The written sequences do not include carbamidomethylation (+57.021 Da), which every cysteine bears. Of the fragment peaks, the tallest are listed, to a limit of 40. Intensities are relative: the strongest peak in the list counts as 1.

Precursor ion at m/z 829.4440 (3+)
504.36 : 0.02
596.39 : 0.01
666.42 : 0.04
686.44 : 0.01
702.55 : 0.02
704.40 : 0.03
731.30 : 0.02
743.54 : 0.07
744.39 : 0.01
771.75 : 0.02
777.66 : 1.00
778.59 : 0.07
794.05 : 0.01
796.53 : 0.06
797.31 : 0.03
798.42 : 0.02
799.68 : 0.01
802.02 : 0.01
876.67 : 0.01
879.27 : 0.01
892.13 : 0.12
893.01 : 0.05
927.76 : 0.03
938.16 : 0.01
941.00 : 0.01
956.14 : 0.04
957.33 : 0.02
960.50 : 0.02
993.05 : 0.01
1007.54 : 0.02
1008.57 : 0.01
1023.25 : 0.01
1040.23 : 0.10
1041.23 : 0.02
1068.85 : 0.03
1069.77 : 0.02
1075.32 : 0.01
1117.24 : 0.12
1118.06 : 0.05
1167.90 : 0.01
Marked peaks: y10(2+) (504.36); b9 (704.40); y26(3+) (777.66); y27(3+) (796.53); y19(2+) (892.13); y20(2+) (927.76); y21(2+) (956.14); y10 (1007.54); y10+i (1008.57); y23(2+) (1040.23); y24(2+) (1068.85); y25(2+) (1117.24)
Top hit: VGPPGPAGAPGPAGPLGEPGKEGPPGLR [probable, 90%]
PTMs: none
Theoretical neutral mass: 2485.3078 Da
Mass error: +1.0 ppm
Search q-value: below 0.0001
From protein: Collagen alpha-2(V) chain (COL5A2, P05997)
Organism: Homo sapiens
Stretches of unproven order: P6-A7, P10-E18, P19-R28

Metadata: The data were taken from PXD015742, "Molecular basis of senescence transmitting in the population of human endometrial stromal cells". Taxonomy: Homo sapiens. Sample details: strain: endometrial stromal cells from menstrual blood; material: conditioned medium (secretome); treatment: untreated (young control); medium: serum-free DMEM/F12, 16 h conditioning. The protease used was trypsin. Note that the instrument was LTQ Orbitrap Velos. Expect fragment mass errors of up to 0.5 m/z.